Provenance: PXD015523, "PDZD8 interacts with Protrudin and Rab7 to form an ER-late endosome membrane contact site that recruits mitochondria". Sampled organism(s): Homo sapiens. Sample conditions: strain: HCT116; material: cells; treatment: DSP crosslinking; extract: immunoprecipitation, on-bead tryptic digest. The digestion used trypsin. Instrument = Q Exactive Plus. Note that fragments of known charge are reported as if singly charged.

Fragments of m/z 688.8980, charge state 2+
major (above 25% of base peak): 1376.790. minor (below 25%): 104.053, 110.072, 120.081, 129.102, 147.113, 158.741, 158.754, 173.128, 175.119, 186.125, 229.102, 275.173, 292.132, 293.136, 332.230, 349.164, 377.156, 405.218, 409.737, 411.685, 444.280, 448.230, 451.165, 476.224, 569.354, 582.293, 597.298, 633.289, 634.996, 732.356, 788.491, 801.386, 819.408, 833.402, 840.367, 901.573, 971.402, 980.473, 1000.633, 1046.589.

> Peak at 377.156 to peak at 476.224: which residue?
The spacing comes out at 99.068. That corresponds to valine (V), residue mass 99.068.

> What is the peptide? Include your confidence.
(pyro)-QQHVIETLIGKK (prob. 99%)

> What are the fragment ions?
110.072 → immonium H
129.102 → y(1)-18
147.113 → y(1)
332.230 → y(3)
349.164 → a(3)
377.156 → b(3)
448.230 → a(4)
476.224 → b(4)
569.354 → y(10)^2
788.491 → y(7)
801.386 → b(7)-18
819.408 → b(7)
901.573 → y(8)
1000.633 → y(9)
1376.790 → prec

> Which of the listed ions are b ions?
b3, b4 and b7.

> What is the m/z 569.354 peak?
m/z 569.354 is y(10)^2: the last 10 residues (HVIETLIGKK), charge 2+.